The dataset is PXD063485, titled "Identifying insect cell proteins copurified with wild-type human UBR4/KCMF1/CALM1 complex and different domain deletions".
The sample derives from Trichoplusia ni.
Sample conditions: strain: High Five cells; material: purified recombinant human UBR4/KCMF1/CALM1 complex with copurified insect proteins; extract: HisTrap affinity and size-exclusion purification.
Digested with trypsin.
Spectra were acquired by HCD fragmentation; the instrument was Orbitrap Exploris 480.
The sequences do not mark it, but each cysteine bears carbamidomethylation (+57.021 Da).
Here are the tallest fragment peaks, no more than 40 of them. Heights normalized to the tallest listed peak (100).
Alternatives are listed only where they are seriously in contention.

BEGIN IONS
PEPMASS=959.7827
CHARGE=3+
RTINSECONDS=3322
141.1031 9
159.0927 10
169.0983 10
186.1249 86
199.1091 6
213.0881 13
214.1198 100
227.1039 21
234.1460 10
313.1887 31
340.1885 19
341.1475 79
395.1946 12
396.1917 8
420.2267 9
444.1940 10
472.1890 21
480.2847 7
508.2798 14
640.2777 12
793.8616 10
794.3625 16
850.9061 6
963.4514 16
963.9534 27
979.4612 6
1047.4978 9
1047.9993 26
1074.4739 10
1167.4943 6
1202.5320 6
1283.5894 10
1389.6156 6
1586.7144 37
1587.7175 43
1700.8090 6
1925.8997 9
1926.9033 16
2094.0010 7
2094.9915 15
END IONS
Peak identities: 141.10 is internal PA-CO; 159.09 is imm(W); 169.10 is internal PA; 186.12 is a(2); 199.11 is internal PT; 213.09 is internal PD; 214.12 is b(2); 227.10 is internal PE; 234.15 is y(2); 313.19 is b(3); 340.19 is internal PEL; 341.15 is internal PDQ; 395.19 is internal PAPE; 420.23 is y(3); 472.19 is internal PDQM; 508.28 is internal PAPEL; 640.28 is internal PDQMPA; 793.86 is y(12)++; 794.36 is y(12)++ isotope; 963.45 is y(15)++; 963.95 is y(15)++ isotope; 1047.50 is y(17)++; 1074.47 is y(8); 1202.53 is y(9); 1586.71 is y(12); 1587.72 is y(12) isotope; 1925.90 is y(15); 1926.90 is y(15) isotope; 2094.00 is y(17); 2094.99 is y(17) isotope
Top hit: NVVPDQMPAPELPTWQDCHELWSK (strong)
Molecular formula: C128H189N33O39S2
Calculated mass: 2876.3262 Da
Precursor mass error: +0.0 ppm
Backbone bonds with an ion: 9 of 23
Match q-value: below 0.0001
Source protein: Cyclin-dependent kinase 12 (LOC113492083, A0A7E5VA88)
Protein positions: 796-819
Observed mass: 2876.326 Da